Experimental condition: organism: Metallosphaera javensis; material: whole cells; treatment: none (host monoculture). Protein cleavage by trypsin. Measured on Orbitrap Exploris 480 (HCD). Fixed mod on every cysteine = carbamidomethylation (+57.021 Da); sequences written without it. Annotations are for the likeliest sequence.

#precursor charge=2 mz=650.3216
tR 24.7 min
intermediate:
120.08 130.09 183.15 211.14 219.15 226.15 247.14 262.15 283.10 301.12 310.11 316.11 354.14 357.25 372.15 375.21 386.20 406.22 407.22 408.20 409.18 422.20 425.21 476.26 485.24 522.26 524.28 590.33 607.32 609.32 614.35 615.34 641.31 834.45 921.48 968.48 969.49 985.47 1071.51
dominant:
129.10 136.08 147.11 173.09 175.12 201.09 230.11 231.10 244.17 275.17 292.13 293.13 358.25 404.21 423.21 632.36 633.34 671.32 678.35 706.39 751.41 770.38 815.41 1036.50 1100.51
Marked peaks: 147.11 = y1 +K | 409.18 = y3 +M[+15.9949]D | 678.35 = y6 +GLV | 815.41 = y7 +H | 408.20 = y7++ | 301.12 = b3 +EGN | 372.15 = b4 +A | 485.24 = b5 +I | 129.10 = y1-H2O | 130.09 = y1-NH3 | 614.35 = y6-CH4SO | 751.41 = y7-CH4SO | 283.10 = b3-H2O | 354.14 = b4-H2O | 641.31 = precursor-H2O++
Proposed peptides: {"EGNAIHGLVM[+15.9949]DK": "99%"}
Mass error: -0.2 ppm | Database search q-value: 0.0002 | Order not shown by the fragments: E1-N3, G7-V9, M10-D11
Likely co-fragmented peptide: AEDSQVM[+15.9949]VYSR (2+, m/z 650.80): 175.12 = y1 | 201.09 = b2 | 316.11 = b3 | 425.21 = y3 | 524.28 = y4 | 671.32 = y5 | 770.38 = y6 | 985.47 = y8 | 1100.51 = y9